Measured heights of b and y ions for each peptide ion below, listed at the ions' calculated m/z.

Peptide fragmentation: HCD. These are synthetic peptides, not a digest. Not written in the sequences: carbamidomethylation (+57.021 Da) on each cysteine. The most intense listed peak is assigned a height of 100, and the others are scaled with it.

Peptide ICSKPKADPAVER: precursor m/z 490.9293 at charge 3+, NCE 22
274.122 17 b2
286.164 25 y5²⁺
450.734 100 b8²⁺
571.320 67 y5
599.333 67 y11²⁺
679.348 50 y12²⁺
900.461 8 b8

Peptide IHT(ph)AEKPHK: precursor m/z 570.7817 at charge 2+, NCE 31
147.113 10 y1
251.150 100 b2
284.172 7 y2
381.224 32 y3
432.164 7 b3
497.729 8 b8²⁺
509.319 12 y4
514.240 54 y8²⁺
632.244 8 b5
638.362 8 y5
709.399 24 y6
760.339 7 b6
890.413 15 y7
994.451 3 b8

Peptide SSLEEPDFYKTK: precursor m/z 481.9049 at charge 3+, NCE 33
147.113 13 y1
175.071 39 b2
248.160 23 y2
288.155 4 b3
343.697 9 y5²⁺
376.255 27 y3
401.211 2 y6²⁺
417.198 3 b4
449.737 98 y7²⁺
514.258 3 y8²⁺
539.319 34 y4
546.241 3 b5
578.780 7 y9²⁺
635.322 5 y10²⁺
678.838 2 y11²⁺
686.387 40 y5
801.414 31 y6
898.467 100 y7
1027.510 16 y8
1156.552 10 y9

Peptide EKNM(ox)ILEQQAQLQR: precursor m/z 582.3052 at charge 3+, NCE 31
175.119 33 y1
303.178 22 y2
372.188 10 b3
373.199 8 b6²⁺
416.262 38 y3
437.721 7 b7²⁺
501.750 7 b8²⁺
519.223 6 b4
544.320 60 y4
557.304 22 y9²⁺
615.357 100 y5
632.307 25 b5
687.364 7 y11²⁺
743.416 65 y6
745.391 19 b6
871.474 34 y7
874.434 15 b7
1000.517 22 y8
1002.492 7 b8

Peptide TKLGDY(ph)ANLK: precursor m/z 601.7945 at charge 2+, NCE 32
147.113 9 y1
230.150 45 b2
260.197 6 y2
343.234 25 b3
374.240 7 y3
400.255 2 b4
430.681 1 y7²⁺
445.277 5 y4
472.200 1 b8²⁺
487.223 5 y8²⁺
515.282 5 b5
551.271 20 y9²⁺
688.307 15 y5
758.312 1 b6
803.333 8 y6
829.349 3 b7
860.355 82 y7
943.392 10 b8
973.439 100 y8
1056.476 4 b9

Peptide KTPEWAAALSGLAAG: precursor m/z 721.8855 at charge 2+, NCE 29
147.076 28 y2
218.114 30 y3
230.150 15 b2
327.203 4 b3
331.198 3 y4
388.219 3 y5
392.703 3 b7²⁺
428.222 16 b8²⁺
456.245 7 b4
475.251 7 y6
484.764 21 b9²⁺
528.280 13 b10²⁺
556.790 40 b11²⁺
588.335 5 y7
613.332 64 b12²⁺
642.325 10 b5
648.851 42 b13²⁺
659.372 2 y8
684.370 10 b14²⁺
713.362 13 b6
784.399 18 b7
855.436 33 b8
968.520 31 b9
1055.552 13 b10
1112.573 100 b11
1213.621 3 y13
1225.658 35 b12
1296.695 11 b13

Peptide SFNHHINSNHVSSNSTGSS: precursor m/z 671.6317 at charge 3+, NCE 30
106.050 53 y1
193.082 85 y2
235.108 5 b2
250.103 14 y3
351.151 12 y4
425.701 2 b7²⁺
438.183 3 y5
469.217 2 b8²⁺
486.210 18 b4
526.239 27 b9²⁺
594.768 76 b10²⁺
623.268 53 b5
639.271 5 y13²⁺
644.302 55 b11²⁺
687.819 34 b12²⁺
731.335 15 b13²⁺
736.353 19 b6
788.356 100 b14²⁺
831.872 63 b15²⁺
832.872 27 y16²⁺
850.395 8 b7
882.396 19 b16²⁺
889.894 5 y17²⁺
910.907 61 b17²⁺
937.427 8 b8
954.423 10 b18²⁺
1051.470 14 b9
1188.529 10 b10
1287.598 9 b11

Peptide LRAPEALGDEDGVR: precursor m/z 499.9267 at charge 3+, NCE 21
175.119 3 y1
270.192 1 b2
284.166 3 b5²⁺
288.143 2 y5²⁺
319.685 21 b6²⁺
331.209 10 y3
341.230 1 b3
345.656 6 y6²⁺
374.167 18 y7²⁺
376.227 54 b7²⁺
404.737 11 b8²⁺
430.709 26 y8²⁺
446.236 20 y4
462.251 9 b9²⁺
466.228 3 y9²⁺
526.772 5 b10²⁺
567.325 14 b5
575.278 20 y5
584.286 2 b11²⁺
638.362 88 b6
690.305 24 y6
747.327 100 y7
751.446 21 b7
808.468 5 b8
860.411 6 y8
923.495 3 b9
931.448 1 y9

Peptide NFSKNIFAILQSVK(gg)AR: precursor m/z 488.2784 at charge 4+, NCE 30
175.119 8 y1
244.651 2 y3²⁺
246.156 16 y2
262.119 10 b2
294.185 4 y4²⁺
337.701 2 y5²⁺
343.545 2 y8³⁺
349.151 3 b3
352.690 2 b6²⁺
401.730 9 y6²⁺
458.272 23 y7²⁺
461.743 5 b8²⁺
477.246 5 b4
488.294 100 y3
514.814 6 y8²⁺
518.285 4 b9²⁺
550.333 9 y9²⁺
568.986 2 b14³⁺
587.362 27 y4
591.289 15 b5
623.867 4 y10²⁺
674.394 96 y5
704.373 22 b6
802.453 51 y6
915.537 30 y7
922.478 15 b8
1028.621 3 y8
1035.562 7 b9

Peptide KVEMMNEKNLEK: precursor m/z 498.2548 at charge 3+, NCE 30
147.113 91 y1
228.171 15 b2
276.155 49 y2
357.213 33 b3
389.239 37 y3
488.254 96 b4
495.741 6 b8²⁺
503.282 100 y4
568.776 13 y9²⁺
609.305 9 b10²⁺
619.294 55 b5
631.377 12 y5
633.297 12 y10²⁺
682.831 16 y11²⁺
760.420 6 y6
874.463 42 y7
990.475 12 b8
1005.503 21 y8
1136.544 7 y9

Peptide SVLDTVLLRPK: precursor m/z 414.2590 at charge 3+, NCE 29
147.113 2 y1
187.108 32 b2
244.166 13 y2
300.192 1 b3
313.721 5 y5²⁺
363.255 5 y6²⁺
400.267 17 y3
413.779 23 y7²⁺
415.219 1 b4
471.293 19 y8²⁺
513.351 54 y4
516.266 2 b5
527.835 46 y9²⁺
577.369 2 y10²⁺
626.435 100 y5
725.503 28 y6
826.551 27 y7
941.578 20 y8

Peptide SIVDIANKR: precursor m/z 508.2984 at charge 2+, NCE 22
175.119 5 y1
201.123 50 b2
300.192 12 b3
301.193 4 y5²⁺
303.214 2 y2
358.706 8 y6²⁺
408.240 100 y7²⁺
415.219 15 b4
417.257 6 y3
464.782 7 y8²⁺
488.294 24 y4
528.303 4 b5
599.340 2 b6
601.378 16 y5
716.405 36 y6
815.473 45 y7

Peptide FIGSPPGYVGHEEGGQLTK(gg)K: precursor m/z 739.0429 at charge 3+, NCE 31
147.113 2 y1
261.160 19 b2
318.181 7 b3
389.251 6 y2
405.213 5 b4
490.298 5 y3
603.382 2 y4
620.818 2 y10²⁺
649.328 1 y11²⁺
698.863 1 y12²⁺
780.394 2 y13²⁺
808.905 3 y14²⁺
845.484 4 y7
857.431 22 y15²⁺
905.958 100 y16²⁺
949.474 6 y17²⁺
974.527 3 y8
977.984 46 y18²⁺
1034.526 3 y19²⁺
1103.569 3 y9
1240.628 2 y10
1297.650 4 y11
1396.718 2 y12
1616.803 1 y14
1713.855 2 y15